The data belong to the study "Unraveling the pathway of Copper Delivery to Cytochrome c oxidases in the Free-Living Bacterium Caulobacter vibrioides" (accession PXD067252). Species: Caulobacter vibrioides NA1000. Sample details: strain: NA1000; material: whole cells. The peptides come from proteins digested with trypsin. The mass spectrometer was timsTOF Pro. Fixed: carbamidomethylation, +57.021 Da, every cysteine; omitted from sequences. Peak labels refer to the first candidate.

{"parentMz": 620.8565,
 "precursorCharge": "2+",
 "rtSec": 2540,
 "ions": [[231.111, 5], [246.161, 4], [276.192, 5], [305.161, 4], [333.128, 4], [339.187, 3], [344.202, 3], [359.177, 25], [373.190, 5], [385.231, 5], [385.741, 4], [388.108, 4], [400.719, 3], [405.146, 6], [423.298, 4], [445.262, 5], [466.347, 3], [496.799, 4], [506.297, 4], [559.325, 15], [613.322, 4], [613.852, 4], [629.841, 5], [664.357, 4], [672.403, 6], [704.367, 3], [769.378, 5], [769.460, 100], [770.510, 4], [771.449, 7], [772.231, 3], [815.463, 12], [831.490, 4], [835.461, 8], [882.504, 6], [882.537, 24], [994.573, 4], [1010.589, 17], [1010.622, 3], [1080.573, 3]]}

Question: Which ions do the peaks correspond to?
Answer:
b3	359.177
internal-MQL	373.190
y7++	385.231
y9-H2O++	496.799
y5	559.325
y6	672.403
y7	769.460
b8-NH3	835.461
y8	882.537
y9	1010.589

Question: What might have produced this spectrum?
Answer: VMQLPLGLVDR
Confidence in the match: 99%

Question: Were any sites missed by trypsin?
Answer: Missed sites: 0.

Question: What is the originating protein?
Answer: DNA polymerase III subunit alpha (dnaE1, B8GWS6), residues 451 to 461.

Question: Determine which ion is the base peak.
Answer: Ion y7 is the peak at m/z 769.460: the last 7 residues (PLGLVDR), charge 1+.

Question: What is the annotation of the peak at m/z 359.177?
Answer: You are looking at b3 at m/z 359.177, which corresponds to the first 3 residues (VMQ), charge 1+.